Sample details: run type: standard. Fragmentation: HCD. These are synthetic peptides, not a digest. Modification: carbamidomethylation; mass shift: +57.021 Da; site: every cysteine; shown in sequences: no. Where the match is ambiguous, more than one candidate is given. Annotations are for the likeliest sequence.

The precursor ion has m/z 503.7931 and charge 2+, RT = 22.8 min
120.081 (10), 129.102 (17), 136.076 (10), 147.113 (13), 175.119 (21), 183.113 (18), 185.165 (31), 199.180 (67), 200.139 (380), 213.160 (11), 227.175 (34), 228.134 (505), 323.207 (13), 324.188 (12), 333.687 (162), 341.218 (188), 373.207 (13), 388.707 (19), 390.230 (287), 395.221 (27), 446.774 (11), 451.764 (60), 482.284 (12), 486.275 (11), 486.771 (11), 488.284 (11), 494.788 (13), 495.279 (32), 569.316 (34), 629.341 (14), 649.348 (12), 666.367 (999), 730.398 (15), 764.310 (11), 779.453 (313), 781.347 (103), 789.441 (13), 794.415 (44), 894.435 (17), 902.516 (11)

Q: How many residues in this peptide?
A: The peptide is 9 residues long.

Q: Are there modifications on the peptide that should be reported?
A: No, none.

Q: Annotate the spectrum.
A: 175.12 is y1+ +R, 482.28 is y4+ +HVA, 569.32 is y5+ +S, 666.37 is y6+ +P, 333.69 is y6++, 779.45 is y7+ +L, 390.23 is y7++, 446.77 is y8++ +I, 228.13 is b2+ +NI, 341.22 is b3+ +L, 649.35 is y6-NH3+, 323.21 is b3-H2O+, 324.19 is b3-NH3+, 200.14 is a2+, 494.79 is prec-H2O++, 495.28 is prec-NH3++, 199.18 is int. IL-CO, 227.18 is int. IL

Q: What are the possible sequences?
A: NILPSHVAR
Confidence: near certain

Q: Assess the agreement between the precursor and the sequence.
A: With a calculated m/z of 503.7933, the error comes to -0.3 ppm.